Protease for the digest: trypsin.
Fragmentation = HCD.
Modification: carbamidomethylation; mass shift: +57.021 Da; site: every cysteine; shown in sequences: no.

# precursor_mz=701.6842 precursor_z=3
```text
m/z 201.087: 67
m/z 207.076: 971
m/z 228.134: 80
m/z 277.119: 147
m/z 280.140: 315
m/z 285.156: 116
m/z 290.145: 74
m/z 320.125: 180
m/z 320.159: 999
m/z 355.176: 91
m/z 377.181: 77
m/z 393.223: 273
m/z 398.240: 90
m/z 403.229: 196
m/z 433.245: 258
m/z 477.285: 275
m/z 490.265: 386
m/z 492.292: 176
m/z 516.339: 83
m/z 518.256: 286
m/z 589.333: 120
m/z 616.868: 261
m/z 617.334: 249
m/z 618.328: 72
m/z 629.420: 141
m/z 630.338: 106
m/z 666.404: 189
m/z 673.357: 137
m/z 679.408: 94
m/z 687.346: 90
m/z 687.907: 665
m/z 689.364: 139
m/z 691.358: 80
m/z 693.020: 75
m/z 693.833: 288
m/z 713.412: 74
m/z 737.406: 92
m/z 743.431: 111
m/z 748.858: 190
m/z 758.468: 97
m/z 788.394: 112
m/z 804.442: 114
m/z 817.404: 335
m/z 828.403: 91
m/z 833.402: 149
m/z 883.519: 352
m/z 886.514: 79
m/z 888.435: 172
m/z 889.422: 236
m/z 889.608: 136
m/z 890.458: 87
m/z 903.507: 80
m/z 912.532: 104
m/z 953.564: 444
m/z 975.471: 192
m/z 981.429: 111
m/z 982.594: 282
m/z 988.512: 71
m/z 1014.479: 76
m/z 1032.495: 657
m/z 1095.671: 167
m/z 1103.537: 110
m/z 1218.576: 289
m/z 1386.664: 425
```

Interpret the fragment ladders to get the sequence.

The precursor appears at m/z 701.6842 with charge 3+; its neutral mass is 2102.031 Da.

y-ion ladder, read starting at the C-terminus, from H2O plus a proton (19.018):
y2 290.145: +271.127 = a gap consistent with D + R
y3 403.229: +113.084 = L/I
y4 518.256: +115.027 = D
y? 817.404: +299.148 = a gap consistent with L/I + W
y? 888.435: +71.031 = A
y? 975.471: +87.036 = S
y? 1032.495: +57.024 = G
y? 1218.576: +186.081 = W
y? 1386.664: +168.088 = a gap consistent with A + P
End of the y ladder to MH+: 716.37 = a gap of unknown composition

The b series is read from the N-terminus and starts from a proton (1.007):
b1 207.076: +206.069 = Y with the terminal +43.01
b2 320.159: +113.083 = L/I
b3 433.245: +113.086 = L/I
b4 490.265: +57.020 = G
b5 589.333: +99.068 = V

The complement of y 1386.664 lies 128.05 from b 589.333: Q

From these steps alone: (carb)-YLLGVQ<168.088>WGSA<299.148>DL<271.127>. Mass does not tell L from I, so L stands for either.

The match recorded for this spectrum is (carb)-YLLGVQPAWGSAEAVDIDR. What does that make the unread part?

The gap of 168.088 is PA, calculated 168.090.
The gap of 299.148 is EAV, calculated 299.148.
The gap of 271.127 is DR, calculated 271.128.
Its calculated mass is 2102.043 Da, and the precursor gives 2102.031.

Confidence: very high, 99%
Assignments: 290.145 -> y2, 403.229 -> y3, 518.256 -> y4, 817.404 -> y7, 888.435 -> y8, 975.471 -> y9, 1032.495 -> y10, 1218.576 -> y11, 1386.664 -> y13, 693.833 -> y13²⁺, 207.076 -> b1, 320.159 -> b2, 433.245 -> b3, 490.265 -> b4, 589.333 -> b5, 1014.479 -> y10-H2O, 748.858 -> y14-H2O²⁺, 201.087 -> int. AE, 228.134 -> int. VQ, 285.156 -> int. GVQ, 355.176 -> int. PAW, 398.240 -> int. LGVQ